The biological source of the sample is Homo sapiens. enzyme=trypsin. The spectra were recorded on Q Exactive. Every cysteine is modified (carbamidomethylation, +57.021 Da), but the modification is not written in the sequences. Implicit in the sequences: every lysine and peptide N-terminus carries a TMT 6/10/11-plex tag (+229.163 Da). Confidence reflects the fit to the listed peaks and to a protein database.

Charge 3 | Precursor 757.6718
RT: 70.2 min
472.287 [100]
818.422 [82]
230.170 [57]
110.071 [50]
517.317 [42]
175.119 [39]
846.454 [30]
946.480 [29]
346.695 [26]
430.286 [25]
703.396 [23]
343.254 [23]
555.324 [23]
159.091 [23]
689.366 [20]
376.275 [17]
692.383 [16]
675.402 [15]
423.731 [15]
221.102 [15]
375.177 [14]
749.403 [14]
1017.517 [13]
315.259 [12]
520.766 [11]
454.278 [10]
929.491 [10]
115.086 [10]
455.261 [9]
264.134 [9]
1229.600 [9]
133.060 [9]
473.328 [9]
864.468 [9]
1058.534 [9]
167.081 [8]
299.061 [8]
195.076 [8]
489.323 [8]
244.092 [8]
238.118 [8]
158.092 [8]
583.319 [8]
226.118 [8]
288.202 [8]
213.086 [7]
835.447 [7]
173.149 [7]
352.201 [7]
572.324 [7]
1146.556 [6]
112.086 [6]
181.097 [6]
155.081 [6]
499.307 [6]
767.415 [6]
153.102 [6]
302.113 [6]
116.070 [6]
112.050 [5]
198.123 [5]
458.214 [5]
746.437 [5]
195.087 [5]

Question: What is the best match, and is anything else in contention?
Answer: LSSWDQAET[Phospho]PGHT[Phospho]PSLR
ID confidence: near certain
Other contenders: nothing close

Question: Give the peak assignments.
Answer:
y1 +R 175.119
y2 +L 288.202
y4 +PS 472.287
b1 +L 343.254
b2 +S 430.286
b3 +S 517.317
b4 +W 703.396
b5 +D 818.422
b6 +Q 946.480
b7 +A 1017.517
b8 +E 1146.556
y1-NH3 158.092
y4-H2O 454.278
y4-NH3 455.261
y5-H3PO4 555.324
y6-H3PO4 692.383
y6-H3PO4^2 346.695
y7-H3PO4 749.403
y8-H3PO4 846.454
y8-H3PO4^2 423.731
b3-H2O 499.307
b9-H3PO4 1229.600
a1 315.259
a3 489.323
a4 675.402
int(PG) 155.081
int(GH) 195.087
int(DQ) 244.092
int(WD) 302.113
immonium H 110.071
immonium R-NH3 112.086
immonium W 159.091
tag ion 230.170